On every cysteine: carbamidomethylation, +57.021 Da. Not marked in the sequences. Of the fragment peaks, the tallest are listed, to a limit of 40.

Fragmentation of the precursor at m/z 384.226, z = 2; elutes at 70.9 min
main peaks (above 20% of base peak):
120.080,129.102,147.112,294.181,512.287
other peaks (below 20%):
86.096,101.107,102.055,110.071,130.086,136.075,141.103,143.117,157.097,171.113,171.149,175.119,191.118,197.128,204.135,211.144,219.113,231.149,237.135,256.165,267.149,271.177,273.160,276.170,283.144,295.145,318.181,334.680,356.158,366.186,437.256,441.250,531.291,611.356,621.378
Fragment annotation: 147.112: y1+ | 294.181: y2+ | 441.250: y3+ | 512.287: y4+ | 611.356: y5+ | 157.097: b2+ | 256.165: b3+ | 130.086: y1-NH3+ | 276.170: y2-H2O+ | 129.102: a2+ | 143.117: int VA-CO | 171.113: int VA | 191.118: int AF-CO | 219.113: int AF | 267.149: int FF-CO | 295.145: int FF | 318.181: int VAF | 101.107: imm. K | 120.080: imm. F
Peptide matches:
1. GVVAFFK (confidence 99%)
PTMs: none; Calculated mass: 766.4378 Da; Intensity explained: 85%; Backbone bonds with an ion: 5 of 6; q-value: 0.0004

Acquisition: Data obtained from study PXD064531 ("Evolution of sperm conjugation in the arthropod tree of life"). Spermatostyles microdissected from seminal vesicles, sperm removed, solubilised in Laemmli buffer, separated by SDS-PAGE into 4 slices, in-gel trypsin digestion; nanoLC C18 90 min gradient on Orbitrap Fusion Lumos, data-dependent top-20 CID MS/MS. The sample: organism: Cuerna striata; material: spermatostyles (pooled from several males); extract: SDS-PAGE gel slice, in-gel tryptic digest; fraction: gel slice 3. Digestion was done with trypsin. Spectra were acquired on Orbitrap Fusion Lumos.